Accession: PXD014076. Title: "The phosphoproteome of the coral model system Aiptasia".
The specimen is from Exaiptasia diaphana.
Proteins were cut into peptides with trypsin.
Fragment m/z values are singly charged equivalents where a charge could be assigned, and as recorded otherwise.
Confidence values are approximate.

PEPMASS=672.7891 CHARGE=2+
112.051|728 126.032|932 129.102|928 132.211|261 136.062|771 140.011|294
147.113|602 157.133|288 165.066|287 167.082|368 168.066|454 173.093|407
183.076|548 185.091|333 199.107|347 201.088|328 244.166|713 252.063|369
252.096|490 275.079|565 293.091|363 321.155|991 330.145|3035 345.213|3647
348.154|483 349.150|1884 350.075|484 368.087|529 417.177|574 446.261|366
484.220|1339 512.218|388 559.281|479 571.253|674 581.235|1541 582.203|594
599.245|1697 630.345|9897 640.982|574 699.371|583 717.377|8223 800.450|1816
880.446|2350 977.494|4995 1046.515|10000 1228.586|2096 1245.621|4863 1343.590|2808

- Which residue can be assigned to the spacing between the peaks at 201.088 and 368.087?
  Gap of 166.999 observed, consistent with residue mass 166.998 for serine (S) with phosphorylation.

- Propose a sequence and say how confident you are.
  EAS[+79.9663]PYSPSTPTK (very high, 99%)

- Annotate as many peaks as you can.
  y1-H2O (129.102); y1 (147.113); internal SP-H2O (167.082); a2 (173.093); b2-H2O (183.076); internal SP (185.091); internal TP (199.107); b2 (201.088); internal PYS-H2O (330.145); y3 (345.213); internal PYS (348.154); b3-H2O (350.075); b3 (368.087); y4 (446.261); y11-H3PO4++ (559.281); y6 (630.345); y7-H2O (699.371); y7 (717.377); y8 (880.446); y9 (977.494); y10-H3PO4 (1046.515)

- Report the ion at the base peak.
  The peak at m/z 1046.515 is y10-H3PO4: the last 10 residues (SPYSPSTPTK), charge 1+ after loss of phosphoric acid.

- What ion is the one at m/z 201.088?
  The peak at m/z 201.088 is b2: the first 2 residues (EA), charge 1+.

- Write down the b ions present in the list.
  b2 and b3.